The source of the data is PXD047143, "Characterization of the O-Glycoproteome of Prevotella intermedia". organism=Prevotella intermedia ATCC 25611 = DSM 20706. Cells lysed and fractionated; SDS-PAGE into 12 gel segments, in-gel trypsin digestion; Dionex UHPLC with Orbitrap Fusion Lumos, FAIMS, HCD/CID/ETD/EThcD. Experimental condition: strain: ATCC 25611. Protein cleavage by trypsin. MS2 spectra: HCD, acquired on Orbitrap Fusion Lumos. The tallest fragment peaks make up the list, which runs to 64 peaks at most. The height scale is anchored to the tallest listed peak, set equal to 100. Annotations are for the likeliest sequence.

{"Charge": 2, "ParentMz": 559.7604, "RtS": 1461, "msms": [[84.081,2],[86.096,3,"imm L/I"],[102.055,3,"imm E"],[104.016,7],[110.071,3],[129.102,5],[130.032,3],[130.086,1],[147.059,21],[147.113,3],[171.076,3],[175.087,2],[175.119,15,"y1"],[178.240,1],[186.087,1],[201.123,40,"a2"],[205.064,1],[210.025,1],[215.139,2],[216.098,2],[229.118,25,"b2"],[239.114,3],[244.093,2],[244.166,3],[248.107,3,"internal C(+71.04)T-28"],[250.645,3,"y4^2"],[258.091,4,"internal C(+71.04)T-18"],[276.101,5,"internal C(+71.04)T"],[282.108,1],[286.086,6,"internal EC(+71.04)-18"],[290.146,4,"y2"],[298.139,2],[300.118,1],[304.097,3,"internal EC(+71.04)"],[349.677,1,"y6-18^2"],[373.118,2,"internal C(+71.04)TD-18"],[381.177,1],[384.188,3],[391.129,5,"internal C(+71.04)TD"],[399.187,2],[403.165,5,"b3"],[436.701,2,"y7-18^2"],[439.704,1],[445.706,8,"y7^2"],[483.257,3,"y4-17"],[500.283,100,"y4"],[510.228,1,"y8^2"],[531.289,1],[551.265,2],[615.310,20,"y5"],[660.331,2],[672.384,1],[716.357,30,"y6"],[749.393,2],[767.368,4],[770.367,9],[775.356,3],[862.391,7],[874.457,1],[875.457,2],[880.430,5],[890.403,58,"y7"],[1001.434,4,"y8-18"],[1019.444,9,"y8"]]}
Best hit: VEC(+71.04)TDPIDR - highly likely
PTMs: propionamide on C3; Formula: C45H75N13O18S; Theoretical neutral mass: 1117.5074 Da; Explained intensity: 76%; Bonds covered: 7 of 8; Measured neutral mass: 1117.506 Da